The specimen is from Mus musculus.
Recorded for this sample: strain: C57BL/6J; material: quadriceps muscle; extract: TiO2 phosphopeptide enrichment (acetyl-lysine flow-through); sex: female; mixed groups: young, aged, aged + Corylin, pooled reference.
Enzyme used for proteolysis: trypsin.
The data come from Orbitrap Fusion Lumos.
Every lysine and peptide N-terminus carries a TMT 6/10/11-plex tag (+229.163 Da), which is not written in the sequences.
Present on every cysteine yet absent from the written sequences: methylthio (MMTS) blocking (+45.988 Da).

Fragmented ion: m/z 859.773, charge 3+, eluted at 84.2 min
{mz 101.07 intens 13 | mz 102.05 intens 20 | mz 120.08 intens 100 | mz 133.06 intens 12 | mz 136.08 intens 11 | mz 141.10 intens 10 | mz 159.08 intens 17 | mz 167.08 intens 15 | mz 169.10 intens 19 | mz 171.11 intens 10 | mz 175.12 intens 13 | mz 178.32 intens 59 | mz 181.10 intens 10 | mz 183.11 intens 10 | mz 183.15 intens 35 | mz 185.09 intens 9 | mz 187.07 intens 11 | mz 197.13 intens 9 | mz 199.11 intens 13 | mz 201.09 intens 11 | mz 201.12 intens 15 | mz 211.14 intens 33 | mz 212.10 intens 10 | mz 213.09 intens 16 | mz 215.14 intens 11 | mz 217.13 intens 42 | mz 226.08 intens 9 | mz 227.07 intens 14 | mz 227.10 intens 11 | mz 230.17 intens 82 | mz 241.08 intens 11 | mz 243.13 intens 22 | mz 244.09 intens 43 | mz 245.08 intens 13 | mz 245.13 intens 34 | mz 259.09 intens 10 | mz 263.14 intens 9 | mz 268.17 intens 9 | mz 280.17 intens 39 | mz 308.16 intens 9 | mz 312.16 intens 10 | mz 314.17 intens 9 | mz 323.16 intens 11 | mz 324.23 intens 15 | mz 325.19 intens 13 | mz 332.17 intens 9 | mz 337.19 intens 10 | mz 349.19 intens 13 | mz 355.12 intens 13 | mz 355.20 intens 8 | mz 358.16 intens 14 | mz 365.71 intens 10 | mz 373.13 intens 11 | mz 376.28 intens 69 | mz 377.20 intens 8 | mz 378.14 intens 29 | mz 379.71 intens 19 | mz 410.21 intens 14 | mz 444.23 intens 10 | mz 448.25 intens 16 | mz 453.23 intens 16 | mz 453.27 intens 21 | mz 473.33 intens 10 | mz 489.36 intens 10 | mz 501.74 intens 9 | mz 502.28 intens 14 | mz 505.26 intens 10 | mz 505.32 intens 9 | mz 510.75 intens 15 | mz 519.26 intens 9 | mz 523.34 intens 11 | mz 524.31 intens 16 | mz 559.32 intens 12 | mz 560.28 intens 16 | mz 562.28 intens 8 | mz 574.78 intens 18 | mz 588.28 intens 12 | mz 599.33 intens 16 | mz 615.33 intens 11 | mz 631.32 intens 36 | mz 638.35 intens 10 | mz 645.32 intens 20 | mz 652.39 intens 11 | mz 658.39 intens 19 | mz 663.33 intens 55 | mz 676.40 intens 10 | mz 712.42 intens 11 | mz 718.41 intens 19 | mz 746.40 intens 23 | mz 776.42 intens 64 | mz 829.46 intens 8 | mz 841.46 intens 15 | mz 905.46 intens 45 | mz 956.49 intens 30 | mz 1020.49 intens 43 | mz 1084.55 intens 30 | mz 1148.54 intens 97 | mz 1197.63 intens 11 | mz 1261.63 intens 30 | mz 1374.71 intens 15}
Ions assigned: {"377.20": "b1 +M(ox)", "505.26": "b2 +Q", "562.28": "b3 +G", "663.33": "b4 +T", "776.42": "b5 +L", "905.46": "b6 +E", "1020.49": "b7 +D", "1148.54": "b8 +Q", "1261.63": "b9 +I", "1374.71": "b10 +I", "187.07": "y2-NH3", "244.09": "y3-NH3", "599.33": "b4-CH4SO", "645.32": "b4-H2O", "712.42": "b5-CH4SO", "841.46": "b6-CH4SO", "956.49": "b7-CH4SO", "1084.55": "b8-CH4SO", "1197.63": "b9-CH4SO", "314.17": "internal-LEA", "324.23": "internal-PLL", "325.19": "internal-NPL", "355.12": "internal-EDQ-H2O", "358.16": "internal-LED", "373.13": "internal-EDQ", "453.27": "internal-PLLE", "524.31": "internal-PLLEA", "101.07": "imm(Q)", "102.05": "imm(E)", "120.08": "imm(F)", "230.17": "cleaved tag"}
Top hit: M(ox)QGTLEDQIISANPLLEAFGNA
Probability: 90%
Other possibilities: -
Calculated monoisotopic mass: 2576.2995 Da; Share of listed intensity explained: 44%; Cleavages seen: 10 of 21; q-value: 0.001; Neutral mass: 2576.297 Da; Peptide ends: one end was not made by the enzyme; Order not shown by the fragments: S11-A22